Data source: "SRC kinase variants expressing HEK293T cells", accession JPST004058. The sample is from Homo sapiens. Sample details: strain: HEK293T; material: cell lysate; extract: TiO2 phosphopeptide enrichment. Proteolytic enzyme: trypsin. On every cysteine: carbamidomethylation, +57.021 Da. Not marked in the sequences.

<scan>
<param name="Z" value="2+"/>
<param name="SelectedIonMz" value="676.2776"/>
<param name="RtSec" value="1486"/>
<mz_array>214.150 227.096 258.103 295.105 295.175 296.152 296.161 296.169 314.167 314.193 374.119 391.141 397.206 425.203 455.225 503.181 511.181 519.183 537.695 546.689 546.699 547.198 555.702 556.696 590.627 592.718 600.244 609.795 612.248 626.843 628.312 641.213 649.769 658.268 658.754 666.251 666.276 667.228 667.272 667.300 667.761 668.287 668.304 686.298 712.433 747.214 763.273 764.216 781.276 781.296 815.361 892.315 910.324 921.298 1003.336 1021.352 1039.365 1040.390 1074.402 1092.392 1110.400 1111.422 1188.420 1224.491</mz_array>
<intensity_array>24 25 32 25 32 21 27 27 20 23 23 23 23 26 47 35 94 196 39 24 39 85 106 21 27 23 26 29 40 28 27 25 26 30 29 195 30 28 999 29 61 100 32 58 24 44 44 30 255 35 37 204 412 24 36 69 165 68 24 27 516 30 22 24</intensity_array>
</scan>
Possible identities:
#1 QIAEEDFY[Phospho]EK | 99%
Calculated monoisotopic mass: 1350.5381 Da; Matched intensity: 76%; Observed mass: 1350.541 Da; Residues the ladder does not order: Y8-K10
Fragment matches: 295.175 is b3-H2O+ | 296.161 is b3-NH3+ | 374.119 is int. EED | 391.141 is y5++ | 425.203 is b4-NH3+ | 511.181 is y7-H2O++ | 519.183 is y3+ | 546.699 is y8-H2O++ | 555.702 is y8++ | 612.248 is y9++ | 666.251 is y4+ | 667.272 is parent-H2O++ | 667.761 is parent-NH3++ | 668.287 is b6-H2O+ | 686.298 is b6+ | 763.273 is y5-H2O+ | 781.276 is y5+ | 815.361 is b7-H2O+ | 892.315 is y6-H2O+ | 910.324 is y6+ | 1021.352 is y7-H2O+ | 1039.365 is y7+ | 1092.392 is y8-H2O+ | 1110.400 is y8+ | 1188.420 is b9-NH3+